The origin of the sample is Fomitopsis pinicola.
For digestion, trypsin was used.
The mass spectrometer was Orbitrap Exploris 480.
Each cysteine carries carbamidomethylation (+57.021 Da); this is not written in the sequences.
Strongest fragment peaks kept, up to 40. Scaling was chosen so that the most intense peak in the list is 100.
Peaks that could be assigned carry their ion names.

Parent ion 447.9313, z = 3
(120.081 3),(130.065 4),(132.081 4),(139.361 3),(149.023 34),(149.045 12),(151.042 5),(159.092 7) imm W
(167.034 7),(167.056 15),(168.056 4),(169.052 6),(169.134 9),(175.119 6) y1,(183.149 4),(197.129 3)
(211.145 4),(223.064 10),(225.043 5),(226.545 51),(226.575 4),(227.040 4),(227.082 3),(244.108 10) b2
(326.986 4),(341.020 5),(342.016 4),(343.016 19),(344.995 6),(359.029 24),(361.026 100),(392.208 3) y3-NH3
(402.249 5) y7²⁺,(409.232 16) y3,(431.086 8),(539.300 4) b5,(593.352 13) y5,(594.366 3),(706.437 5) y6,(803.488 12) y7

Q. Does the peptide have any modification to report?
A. No, nothing to report.

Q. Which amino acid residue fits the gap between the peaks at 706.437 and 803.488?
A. A gap of 97.051 fits proline (P), residue mass 97.053.

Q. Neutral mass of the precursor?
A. 1340.772 Da. Working: subtract the proton mass 1.00728 from the m/z, then multiply by 3.

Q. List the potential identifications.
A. {"WGVPVPLALPHR": "99%"}

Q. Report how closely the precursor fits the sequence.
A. theoretical_mz=447.9312; error=+0.3 ppm.

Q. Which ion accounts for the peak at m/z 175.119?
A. It is y1 at m/z 175.119: the last residue (R), charge 1+.

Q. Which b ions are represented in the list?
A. b2 and b5.

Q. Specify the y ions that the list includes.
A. y1, y3, y5, y6 and y7.